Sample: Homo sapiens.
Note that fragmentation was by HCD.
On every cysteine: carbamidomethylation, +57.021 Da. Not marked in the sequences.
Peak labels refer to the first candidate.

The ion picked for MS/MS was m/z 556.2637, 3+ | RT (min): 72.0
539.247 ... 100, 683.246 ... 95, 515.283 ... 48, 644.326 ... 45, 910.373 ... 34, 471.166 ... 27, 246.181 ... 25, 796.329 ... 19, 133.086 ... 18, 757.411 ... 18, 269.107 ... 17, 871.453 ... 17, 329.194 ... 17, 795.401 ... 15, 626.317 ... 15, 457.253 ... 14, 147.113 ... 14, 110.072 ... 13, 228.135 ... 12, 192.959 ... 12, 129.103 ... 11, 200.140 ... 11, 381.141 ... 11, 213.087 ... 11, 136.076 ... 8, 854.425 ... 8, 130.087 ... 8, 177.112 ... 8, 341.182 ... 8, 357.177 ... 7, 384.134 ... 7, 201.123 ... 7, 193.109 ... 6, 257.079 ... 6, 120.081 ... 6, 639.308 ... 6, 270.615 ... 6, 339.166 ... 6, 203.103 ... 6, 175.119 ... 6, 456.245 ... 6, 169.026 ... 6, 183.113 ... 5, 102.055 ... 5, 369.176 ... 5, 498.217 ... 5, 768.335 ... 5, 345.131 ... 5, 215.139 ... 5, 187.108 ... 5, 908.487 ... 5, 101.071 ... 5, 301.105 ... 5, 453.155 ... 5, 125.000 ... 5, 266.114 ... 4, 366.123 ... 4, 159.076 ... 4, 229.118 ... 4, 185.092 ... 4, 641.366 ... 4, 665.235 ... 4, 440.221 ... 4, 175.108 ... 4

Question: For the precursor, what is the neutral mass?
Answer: 1665.769 Da, the result of (m/z minus 1.00728) times 3.

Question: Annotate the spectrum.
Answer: 147.113 y1 +K; 246.181 y2 +V; 515.283 y5 +GPD; 644.326 y6 +E; 757.411 y7 +I; 871.453 y8 +N; 269.107 b2 +HM; 384.134 b3 +D; 471.166 b4 +S; 683.246 b6 +PD; 796.329 b7 +I; 910.373 b8 +N; 129.103 y1-H2O; 130.087 y1-NH3; 626.317 y6-H2O; 854.425 y8-NH3; 366.123 b3-H2O; 453.155 b4-H2O; 665.235 b6-H2O; 768.335 a7; 185.092 SP internal; 200.140 IN-CO internal; 201.123 DI-CO internal; 213.087 PD internal; 228.135 IN internal; 229.118 DI internal; 339.166 NIE-H2O internal; 357.177 NIE internal; 369.176 GPDV internal; 456.245 DINI internal; 102.055 imm(E); 110.072 imm(H)

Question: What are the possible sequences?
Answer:
1. HMDSPDINIEGPDVK | 99%

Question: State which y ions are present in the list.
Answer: y1, y2, y5, y6, y7 and y8.

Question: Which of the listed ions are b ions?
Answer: b2, b3, b4, b6, b7 and b8.

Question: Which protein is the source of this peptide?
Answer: Neuroblast differentiation-associated protein AHNAK (AHNAK, Q09666), residues 4957 to 4971.

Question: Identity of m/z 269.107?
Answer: m/z 269.107: b2, the first 2 residues (HM), charge 1+.